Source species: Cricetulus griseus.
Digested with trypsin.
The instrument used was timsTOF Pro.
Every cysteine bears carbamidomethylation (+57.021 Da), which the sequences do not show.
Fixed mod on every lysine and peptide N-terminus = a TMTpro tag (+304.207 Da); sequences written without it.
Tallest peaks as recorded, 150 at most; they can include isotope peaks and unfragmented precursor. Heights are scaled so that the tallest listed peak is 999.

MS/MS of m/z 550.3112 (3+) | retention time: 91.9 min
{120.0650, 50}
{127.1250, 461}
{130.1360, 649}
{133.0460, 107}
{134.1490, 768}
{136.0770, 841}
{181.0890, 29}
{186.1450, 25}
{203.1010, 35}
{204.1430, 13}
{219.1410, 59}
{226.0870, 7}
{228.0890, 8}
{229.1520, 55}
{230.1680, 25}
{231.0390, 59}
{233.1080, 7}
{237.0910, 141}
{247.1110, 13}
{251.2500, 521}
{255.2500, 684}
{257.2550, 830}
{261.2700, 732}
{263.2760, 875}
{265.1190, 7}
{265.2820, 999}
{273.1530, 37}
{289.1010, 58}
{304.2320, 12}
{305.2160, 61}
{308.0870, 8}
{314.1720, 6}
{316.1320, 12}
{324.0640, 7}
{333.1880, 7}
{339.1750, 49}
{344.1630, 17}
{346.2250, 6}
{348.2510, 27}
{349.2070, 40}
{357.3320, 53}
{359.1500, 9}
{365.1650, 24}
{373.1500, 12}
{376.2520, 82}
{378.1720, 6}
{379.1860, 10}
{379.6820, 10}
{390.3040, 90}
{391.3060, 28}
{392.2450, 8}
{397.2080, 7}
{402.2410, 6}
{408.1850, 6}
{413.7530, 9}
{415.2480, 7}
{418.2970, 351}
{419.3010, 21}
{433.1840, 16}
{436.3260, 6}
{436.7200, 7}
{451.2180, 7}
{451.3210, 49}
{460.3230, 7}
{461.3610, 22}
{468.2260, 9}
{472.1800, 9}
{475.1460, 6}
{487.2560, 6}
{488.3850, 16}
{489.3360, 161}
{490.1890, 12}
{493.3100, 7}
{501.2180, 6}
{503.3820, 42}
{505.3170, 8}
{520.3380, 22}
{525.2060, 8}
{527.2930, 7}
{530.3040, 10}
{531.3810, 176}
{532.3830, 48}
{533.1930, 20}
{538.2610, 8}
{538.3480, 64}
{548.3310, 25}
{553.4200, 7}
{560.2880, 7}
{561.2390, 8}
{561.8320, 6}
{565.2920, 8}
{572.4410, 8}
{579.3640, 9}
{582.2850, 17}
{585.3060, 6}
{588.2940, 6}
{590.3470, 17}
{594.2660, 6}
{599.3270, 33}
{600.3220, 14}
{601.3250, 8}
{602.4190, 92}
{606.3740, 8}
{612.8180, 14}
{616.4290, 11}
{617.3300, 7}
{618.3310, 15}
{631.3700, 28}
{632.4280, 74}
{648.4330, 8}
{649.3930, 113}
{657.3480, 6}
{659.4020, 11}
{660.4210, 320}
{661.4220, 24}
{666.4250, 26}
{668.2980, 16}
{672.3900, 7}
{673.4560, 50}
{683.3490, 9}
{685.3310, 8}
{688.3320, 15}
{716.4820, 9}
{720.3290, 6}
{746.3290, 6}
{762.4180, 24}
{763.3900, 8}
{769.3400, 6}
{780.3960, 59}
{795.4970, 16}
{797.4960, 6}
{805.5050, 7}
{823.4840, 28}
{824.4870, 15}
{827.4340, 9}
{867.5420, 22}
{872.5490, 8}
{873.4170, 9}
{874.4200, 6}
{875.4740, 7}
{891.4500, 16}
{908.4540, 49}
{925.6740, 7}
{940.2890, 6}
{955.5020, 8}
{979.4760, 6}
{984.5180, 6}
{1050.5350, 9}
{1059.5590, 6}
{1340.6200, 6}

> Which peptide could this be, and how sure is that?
{"LIEYCQSK": "near certain, 98%"}

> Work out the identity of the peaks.
reporter ion = 127.13 | reporter ion = 130.14 | reporter ion = 134.15 | imm Y = 136.08 | a1 = 390.30 | a1 M+1 = 391.31 | b1 = 418.30 | b1 M+1 = 419.30 | y1 = 451.32 | a2 = 503.38 | y2-H2O = 520.34 | b2 = 531.38 | b2 M+1 = 532.38 | y2 = 538.35 | a3 = 632.43 | b3 = 660.42 | b3 M+1 = 661.42 | b4 = 823.48 | b4 M+1 = 824.49

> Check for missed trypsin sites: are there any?
None present.